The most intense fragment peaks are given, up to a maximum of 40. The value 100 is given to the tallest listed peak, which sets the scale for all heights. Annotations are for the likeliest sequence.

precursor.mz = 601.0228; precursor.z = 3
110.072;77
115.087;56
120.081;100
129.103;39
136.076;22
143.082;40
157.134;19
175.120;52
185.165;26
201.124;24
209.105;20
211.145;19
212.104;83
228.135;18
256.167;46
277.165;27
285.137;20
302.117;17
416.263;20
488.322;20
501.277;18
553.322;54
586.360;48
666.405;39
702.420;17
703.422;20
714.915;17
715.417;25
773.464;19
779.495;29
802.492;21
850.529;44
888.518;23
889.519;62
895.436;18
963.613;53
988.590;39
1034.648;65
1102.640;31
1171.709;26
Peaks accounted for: y1 +R (175.12), y3 +QI (416.26), y4 +H (553.32), y4++ (277.17), y5 +L (666.41), y6 +L (779.50), y7 +A (850.53), y8 +L (963.61), y9 +A (1034.65), y10 +H (1171.71), y10++ (586.36), y13++ +VQF (773.46), b2 +AA (143.08), b3 +L (256.17), a2 (115.09), HA internal (209.11), VQ internal (228.14), FH internal (285.14), Imm-H (110.07), Imm-F (120.08)
Top hit: AALVQFHALALLHQIR (99%)
Mods: none | Chemical formula: C84H137N25O19 | Calculated mass: 1800.0523 Da | Matched intensity: 60% | Cleavages seen: 11 of 15 | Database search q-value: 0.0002

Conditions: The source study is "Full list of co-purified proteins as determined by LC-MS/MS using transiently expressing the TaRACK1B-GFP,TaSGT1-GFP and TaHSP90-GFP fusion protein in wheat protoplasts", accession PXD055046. The sample was prepared from Triticum aestivum. Recorded for this sample: material: protoplasts; genotype: transient expression of TaSGT1-GFP; treatment: bait TaSGT1-GFP; time: 16 h after transfection; extract: immunoprecipitation eluate. Protease used: trypsin. Fragmentation by HCD.